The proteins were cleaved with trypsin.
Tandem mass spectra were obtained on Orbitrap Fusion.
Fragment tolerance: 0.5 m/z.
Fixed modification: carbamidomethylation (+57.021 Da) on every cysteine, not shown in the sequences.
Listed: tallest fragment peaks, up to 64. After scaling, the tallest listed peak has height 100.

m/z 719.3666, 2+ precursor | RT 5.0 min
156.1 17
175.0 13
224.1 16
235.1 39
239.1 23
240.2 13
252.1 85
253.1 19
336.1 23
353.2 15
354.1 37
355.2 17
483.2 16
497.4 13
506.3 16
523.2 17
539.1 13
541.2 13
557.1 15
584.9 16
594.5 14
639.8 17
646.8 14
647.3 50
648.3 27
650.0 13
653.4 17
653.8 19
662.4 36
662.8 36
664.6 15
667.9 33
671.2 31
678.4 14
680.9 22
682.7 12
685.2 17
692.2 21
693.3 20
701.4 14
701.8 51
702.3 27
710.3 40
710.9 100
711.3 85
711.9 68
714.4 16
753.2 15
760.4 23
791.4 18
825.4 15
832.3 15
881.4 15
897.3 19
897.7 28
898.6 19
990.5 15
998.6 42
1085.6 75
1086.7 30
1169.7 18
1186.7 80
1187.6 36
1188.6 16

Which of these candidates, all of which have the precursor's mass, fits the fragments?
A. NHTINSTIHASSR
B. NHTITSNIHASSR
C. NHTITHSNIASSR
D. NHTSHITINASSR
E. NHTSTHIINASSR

NHTSTHIINASSR, option E. Ion matches (b and y): 9 for A, 9 for B, 8 for C, 9 for D and 13 for E.

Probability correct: 0.99
What each peak is: 224.1 (a2), 235.1 (b2-17), 252.1 (b2), 336.1 (b3-17), 353.2 (b3), 523.2 (b5-18), 541.2 (b5), 647.3 (y6), 648.3 (y6 13C), 662.4 (y12^2), 678.4 (b6), 710.9 (p-18^2), 711.3 (p-17^2), 760.4 (y7), 791.4 (b7), 897.7 (y8), 898.6 (y8 13C), 998.6 (y9), 1085.6 (y10), 1086.7 (y10 13C), 1186.7 (y11), 1187.6 (y11 13C)